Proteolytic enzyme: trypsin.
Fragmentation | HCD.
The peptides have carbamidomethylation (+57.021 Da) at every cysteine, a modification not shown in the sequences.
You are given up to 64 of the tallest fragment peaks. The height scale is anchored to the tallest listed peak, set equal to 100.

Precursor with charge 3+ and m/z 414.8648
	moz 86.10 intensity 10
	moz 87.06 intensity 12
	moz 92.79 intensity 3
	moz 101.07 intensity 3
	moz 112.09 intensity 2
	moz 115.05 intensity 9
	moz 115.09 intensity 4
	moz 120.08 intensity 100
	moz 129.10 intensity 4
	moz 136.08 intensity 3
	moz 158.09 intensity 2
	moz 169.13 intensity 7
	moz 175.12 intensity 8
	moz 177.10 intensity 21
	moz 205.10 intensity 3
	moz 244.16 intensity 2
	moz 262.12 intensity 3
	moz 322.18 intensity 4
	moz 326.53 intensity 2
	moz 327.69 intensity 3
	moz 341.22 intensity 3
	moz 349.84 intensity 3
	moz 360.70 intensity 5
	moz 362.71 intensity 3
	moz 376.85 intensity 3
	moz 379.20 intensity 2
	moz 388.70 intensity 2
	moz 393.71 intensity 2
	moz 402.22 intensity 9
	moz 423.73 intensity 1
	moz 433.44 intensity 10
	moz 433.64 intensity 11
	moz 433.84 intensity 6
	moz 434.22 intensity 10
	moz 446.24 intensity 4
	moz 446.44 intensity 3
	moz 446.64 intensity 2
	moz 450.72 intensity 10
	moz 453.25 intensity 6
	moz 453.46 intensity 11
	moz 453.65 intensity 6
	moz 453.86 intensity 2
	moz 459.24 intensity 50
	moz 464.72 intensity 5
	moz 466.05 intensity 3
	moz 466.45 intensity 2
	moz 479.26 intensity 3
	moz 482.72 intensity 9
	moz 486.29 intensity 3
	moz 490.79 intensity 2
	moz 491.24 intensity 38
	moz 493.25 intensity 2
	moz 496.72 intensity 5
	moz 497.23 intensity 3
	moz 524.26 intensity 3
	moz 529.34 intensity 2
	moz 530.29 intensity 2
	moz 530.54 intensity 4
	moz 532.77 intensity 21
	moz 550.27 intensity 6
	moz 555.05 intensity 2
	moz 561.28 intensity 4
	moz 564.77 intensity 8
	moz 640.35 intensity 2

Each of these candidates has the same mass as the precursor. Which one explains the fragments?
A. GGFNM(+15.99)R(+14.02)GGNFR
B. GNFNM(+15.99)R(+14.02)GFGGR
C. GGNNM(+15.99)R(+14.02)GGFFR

Selected: A, GGFNM(+15.99)R(+14.02)GGNFR. The matched b and y ions number 9 for A, 2 for B and 5 for C.

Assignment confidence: 0.99
Fragment assignments: 87.06 = a(2); 112.09 = imm. R-NH3; 115.05 = b(2); 120.08 = imm. F; 158.09 = y(1)-NH3; 175.12 = y(1); 177.10 = int(GF-CO); 205.10 = int(GF); 262.12 = b(3); 360.70 = y(6)++; 376.85 = y(9)+++; 402.22 = y(7)-CH4SO++; 434.22 = y(7)++; 459.24 = y(8)-CH4SO++; 482.72 = y(8)-NH3++; 491.24 = y(8)++; 493.25 = y(4); 532.77 = y(9)-CH4SO++; 550.27 = y(5); 564.77 = y(9)++